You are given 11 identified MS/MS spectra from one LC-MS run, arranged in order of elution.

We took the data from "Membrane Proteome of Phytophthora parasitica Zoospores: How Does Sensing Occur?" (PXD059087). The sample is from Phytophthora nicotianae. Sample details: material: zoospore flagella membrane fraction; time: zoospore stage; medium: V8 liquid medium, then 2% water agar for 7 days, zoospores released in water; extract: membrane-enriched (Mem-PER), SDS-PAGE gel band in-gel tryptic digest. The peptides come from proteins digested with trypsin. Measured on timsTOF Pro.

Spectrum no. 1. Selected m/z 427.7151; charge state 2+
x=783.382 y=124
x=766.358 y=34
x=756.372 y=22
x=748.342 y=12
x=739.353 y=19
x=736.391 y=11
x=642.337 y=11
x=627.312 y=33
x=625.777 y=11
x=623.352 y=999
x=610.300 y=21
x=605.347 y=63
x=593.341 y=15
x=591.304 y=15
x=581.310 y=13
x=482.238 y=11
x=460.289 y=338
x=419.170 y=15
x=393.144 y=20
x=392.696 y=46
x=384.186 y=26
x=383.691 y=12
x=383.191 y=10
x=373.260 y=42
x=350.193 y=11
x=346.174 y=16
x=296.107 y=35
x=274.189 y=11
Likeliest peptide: AC[Carbamidomethyl]YSVVR (prob. 99%)
Monoisotopic mass: 853.4116 Da
Backbone bonds with an ion: 5 of 6
Measured neutral mass: 853.416 Da
Residues the ladder does not order: V6-R7
Peak annotations:
274.189  y(2)
373.260  y(3)
460.289  y(4)
623.352  y(5)
783.382  y(6)
605.347  y(5)-H2O
766.358  y(6)-NH3
383.191  y(6)-H2O 2+

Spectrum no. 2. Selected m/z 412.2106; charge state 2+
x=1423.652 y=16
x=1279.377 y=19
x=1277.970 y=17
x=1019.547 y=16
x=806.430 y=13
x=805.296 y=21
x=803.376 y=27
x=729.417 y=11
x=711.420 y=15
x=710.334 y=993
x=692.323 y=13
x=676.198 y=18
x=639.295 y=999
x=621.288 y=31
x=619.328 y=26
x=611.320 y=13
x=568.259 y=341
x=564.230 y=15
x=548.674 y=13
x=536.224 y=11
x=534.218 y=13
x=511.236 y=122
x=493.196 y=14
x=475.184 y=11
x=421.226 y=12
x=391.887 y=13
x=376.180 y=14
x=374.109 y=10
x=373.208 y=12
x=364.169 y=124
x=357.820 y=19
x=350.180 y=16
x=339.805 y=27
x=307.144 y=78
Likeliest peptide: IAAGFGC[Carbamidomethyl]K (prob. 99%)
Monoisotopic mass: 822.4058 Da
Backbone bonds with an ion: 6 of 7
Measured neutral mass: 822.407 Da
Residues the ladder does not order: C7-K8
Peak annotations:
307.144  y(2)
364.169  y(3)
511.236  y(4)
568.259  y(5)
639.295  y(6)
710.334  y(7)

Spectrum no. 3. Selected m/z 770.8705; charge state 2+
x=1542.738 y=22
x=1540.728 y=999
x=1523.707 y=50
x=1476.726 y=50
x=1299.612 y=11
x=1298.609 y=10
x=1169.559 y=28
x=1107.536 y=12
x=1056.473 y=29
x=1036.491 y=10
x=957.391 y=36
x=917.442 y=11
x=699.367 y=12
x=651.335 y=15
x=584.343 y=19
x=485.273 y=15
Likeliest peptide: NKELVDAM[Oxidation]EANYK (prob. 90%)
Monoisotopic mass: 1539.7239 Da
Backbone bonds with an ion: 6 of 12
Measured neutral mass: 1539.726 Da
Residues the ladder does not order: N1-K2, A7-M8, E9-K13
Peak annotations:
957.391  y(8)
1056.473  y(9)
1169.559  y(10)
1298.609  y(11)
485.273  b(4)
584.343  b(5)
699.367  b(6)
917.442  b(8)
1540.728  parent
1299.612  y(11) M+1

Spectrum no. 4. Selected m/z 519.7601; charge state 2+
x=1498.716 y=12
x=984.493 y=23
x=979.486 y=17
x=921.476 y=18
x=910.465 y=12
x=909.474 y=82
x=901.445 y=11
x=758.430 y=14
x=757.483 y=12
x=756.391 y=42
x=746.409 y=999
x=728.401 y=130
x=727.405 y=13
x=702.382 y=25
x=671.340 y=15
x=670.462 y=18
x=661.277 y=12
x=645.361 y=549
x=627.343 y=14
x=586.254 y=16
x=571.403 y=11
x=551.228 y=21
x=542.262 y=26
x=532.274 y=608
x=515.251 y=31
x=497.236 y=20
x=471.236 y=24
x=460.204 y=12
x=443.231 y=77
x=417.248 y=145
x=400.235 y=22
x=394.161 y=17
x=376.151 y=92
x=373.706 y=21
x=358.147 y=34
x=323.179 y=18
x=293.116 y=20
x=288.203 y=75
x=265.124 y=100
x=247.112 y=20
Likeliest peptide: EYTLDEIR (prob. 99%)
Monoisotopic mass: 1037.5029 Da
Backbone bonds with an ion: 6 of 7
Protein's organism: Phytophthora nicotianae
Measured neutral mass: 1037.506 Da
Residues the ladder does not order: I7-R8
Peak annotations:
288.203  y(2)
417.248  y(3)
532.274  y(4)
645.361  y(5)
323.179  y(5) 2+
746.409  y(6)
373.706  y(6) 2+
909.474  y(7)
293.116  b(2)
394.161  b(3)
515.251  y(4)-NH3
627.343  y(5)-H2O
728.401  y(6)-H2O
376.151  b(3)-H2O

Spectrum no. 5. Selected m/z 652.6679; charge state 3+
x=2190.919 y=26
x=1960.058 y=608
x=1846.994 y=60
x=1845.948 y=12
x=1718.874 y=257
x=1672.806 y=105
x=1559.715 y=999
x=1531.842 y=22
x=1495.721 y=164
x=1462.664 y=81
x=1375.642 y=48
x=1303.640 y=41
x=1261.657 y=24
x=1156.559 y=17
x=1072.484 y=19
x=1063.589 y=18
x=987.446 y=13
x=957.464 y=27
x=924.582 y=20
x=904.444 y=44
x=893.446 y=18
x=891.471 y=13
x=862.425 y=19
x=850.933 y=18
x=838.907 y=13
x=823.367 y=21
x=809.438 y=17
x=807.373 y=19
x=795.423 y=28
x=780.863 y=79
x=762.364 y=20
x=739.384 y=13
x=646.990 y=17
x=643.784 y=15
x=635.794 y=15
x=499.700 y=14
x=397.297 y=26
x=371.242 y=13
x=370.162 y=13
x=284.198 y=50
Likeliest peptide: GLLLPSTTTDQEM[Oxidation]QHIR (prob. 90%)
Monoisotopic mass: 1954.9782 Da
Backbone bonds with an ion: 7 of 16
Protein's organism: Phytophthora nicotianae
Measured neutral mass: 1954.982 Da
Residues the ladder does not order: G1-L2, Q11-R17
Peak annotations:
957.464  y(7)
1072.484  y(8)
1375.642  y(11)
1462.664  y(12)
1559.715  y(13)
1672.806  y(14)
893.446  y(15) 2+
284.198  b(3)
1495.721  y(13)-CH4SO
646.990  parent-NH3 3+

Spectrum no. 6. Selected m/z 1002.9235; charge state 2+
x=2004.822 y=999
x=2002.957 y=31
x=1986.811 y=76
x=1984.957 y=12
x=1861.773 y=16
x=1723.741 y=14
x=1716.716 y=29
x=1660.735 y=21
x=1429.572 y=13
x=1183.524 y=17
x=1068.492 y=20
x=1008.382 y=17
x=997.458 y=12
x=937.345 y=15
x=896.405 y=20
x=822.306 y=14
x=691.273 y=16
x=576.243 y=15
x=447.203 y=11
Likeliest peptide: SGGSWTDMDATAEEQYEK (prob. 90%)
Monoisotopic mass: 2003.8055 Da
Backbone bonds with an ion: 7 of 17
Protein's organism: Phytophthora nicotianae
Measured neutral mass: 2003.832 Da
Residues the ladder does not order: S1-S4, W5-T6, A12-K18
Peak annotations:
896.405  y(7)
997.458  y(8)
1068.492  y(9)
1183.524  y(10)
1429.572  y(12)
1716.716  y(14)
576.243  b(6)
691.273  b(7)
822.306  b(8)
937.345  b(9)
1008.382  b(10)
2004.822  parent

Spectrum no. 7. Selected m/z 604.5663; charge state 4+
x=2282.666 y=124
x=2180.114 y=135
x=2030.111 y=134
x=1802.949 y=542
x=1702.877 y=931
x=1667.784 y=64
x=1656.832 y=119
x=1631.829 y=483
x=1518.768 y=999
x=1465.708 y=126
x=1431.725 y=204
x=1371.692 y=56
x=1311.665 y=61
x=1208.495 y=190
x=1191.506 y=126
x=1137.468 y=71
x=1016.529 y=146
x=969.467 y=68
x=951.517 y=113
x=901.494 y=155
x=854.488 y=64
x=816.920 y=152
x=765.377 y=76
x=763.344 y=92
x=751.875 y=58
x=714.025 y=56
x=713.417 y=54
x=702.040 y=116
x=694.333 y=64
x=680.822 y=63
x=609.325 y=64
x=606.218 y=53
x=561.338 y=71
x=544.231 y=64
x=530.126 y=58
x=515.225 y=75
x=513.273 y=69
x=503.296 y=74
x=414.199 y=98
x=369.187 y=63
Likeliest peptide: SINAEVVAISTDSHHTHLAWVK (prob. 90%)
Monoisotopic mass: 2414.2343 Da
Backbone bonds with an ion: 6 of 21
Measured neutral mass: 2414.236 Da
Residues the ladder does not order: S1-V7, T11-H15, T16-L18, A19-K22
Peak annotations:
503.296  y(4)
854.488  y(7)
1431.725  y(12)
1518.768  y(13)
1631.829  y(14)
1702.877  y(15)
414.199  int. NAEV

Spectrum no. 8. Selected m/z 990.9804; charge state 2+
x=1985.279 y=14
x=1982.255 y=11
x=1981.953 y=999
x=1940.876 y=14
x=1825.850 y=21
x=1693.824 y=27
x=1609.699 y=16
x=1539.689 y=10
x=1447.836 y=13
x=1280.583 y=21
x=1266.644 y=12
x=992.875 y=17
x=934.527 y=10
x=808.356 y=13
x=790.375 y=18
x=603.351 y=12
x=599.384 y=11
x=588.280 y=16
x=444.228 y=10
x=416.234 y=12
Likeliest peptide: VGMGVGSIC[Carbamidomethyl]TTQEVC[Carbamidomethyl]AVGR (prob. 90%)
Monoisotopic mass: 1979.9227 Da
Backbone bonds with an ion: 5 of 18
Measured neutral mass: 1979.946 Da
Residues the ladder does not order: V1-M3, G4-V5, G6-S7, C9-Q12, E13-R19
Peak annotations:
790.375  y(7)
1280.583  y(11)
1693.824  y(16)
444.228  b(5)
588.280  b(7)
416.234  a(5)

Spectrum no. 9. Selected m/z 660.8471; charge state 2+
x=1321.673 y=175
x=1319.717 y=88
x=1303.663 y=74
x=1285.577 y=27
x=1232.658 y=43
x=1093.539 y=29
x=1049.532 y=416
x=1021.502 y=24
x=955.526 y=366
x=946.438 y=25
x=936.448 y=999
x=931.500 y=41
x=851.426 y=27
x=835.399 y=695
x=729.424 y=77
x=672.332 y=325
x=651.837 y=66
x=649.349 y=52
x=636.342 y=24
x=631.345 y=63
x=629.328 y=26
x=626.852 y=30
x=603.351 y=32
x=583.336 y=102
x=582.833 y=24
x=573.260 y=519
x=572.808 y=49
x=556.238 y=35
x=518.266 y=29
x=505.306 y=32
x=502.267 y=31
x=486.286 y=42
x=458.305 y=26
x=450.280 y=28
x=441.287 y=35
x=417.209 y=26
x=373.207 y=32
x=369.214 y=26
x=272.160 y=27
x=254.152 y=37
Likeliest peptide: ASLLTYVPEGDR (prob. 90%)
Monoisotopic mass: 1319.6721 Da
Backbone bonds with an ion: 5 of 11
Measured neutral mass: 1319.680 Da
Residues the ladder does not order: A1-L3, P8-R12
Peak annotations:
573.260  y(5)
672.332  y(6)
835.399  y(7)
936.448  y(8)
1049.532  y(9)
272.160  b(3)
486.286  b(5)
649.349  b(6)
556.238  y(5)-NH3
572.808  y(10)-H2O 2+
254.152  b(3)-H2O
631.345  b(6)-H2O
651.837  parent-H2O 2+

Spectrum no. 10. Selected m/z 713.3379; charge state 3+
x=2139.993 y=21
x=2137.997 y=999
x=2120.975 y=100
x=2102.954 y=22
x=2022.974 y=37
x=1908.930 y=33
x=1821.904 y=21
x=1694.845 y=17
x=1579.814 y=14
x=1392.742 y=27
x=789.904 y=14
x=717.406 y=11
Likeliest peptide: DNSQDADKFREDLMNIAR (prob. 90%)
Monoisotopic mass: 2136.9858 Da
Backbone bonds with an ion: 6 of 17
Measured neutral mass: 2136.992 Da
Residues the ladder does not order: Q4-D5, A6-D7, K8-D12, L13-R18
Peak annotations:
717.406  y(6)
1392.742  y(11)
789.904  y(13) 2+
1821.904  y(15)
1908.930  y(16)
2022.974  y(17)
2137.997  parent

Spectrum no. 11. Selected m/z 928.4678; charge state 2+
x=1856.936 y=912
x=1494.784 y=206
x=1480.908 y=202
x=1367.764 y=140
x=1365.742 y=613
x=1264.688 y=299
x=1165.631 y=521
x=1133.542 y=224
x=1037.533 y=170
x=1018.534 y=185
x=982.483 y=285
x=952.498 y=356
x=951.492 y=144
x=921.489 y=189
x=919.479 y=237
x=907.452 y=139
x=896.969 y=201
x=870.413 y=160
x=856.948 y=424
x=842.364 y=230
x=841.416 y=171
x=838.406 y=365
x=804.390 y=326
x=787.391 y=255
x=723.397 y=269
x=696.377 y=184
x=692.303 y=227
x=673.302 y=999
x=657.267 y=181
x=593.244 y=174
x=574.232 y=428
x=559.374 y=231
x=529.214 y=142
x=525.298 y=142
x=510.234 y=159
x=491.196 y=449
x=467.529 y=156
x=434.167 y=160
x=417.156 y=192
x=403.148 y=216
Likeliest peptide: GSM[Oxidation]AGATVLTIDSSQVFR (prob. 90%)
Monoisotopic mass: 1854.9146 Da
Backbone bonds with an ion: 7 of 17
Protein's organism: Phytophthora nicotianae
Measured neutral mass: 1854.921 Da
Residues the ladder does not order: G1-A6, S13-R18
Peak annotations:
838.406  y(7)
951.492  y(8)
1165.631  y(10)
1264.688  y(11)
1365.742  y(12)
491.196  b(6)
804.390  b(9)
1018.534  b(11)
1133.542  b(12)
574.232  b(7)-H2O
673.302  b(8)-H2O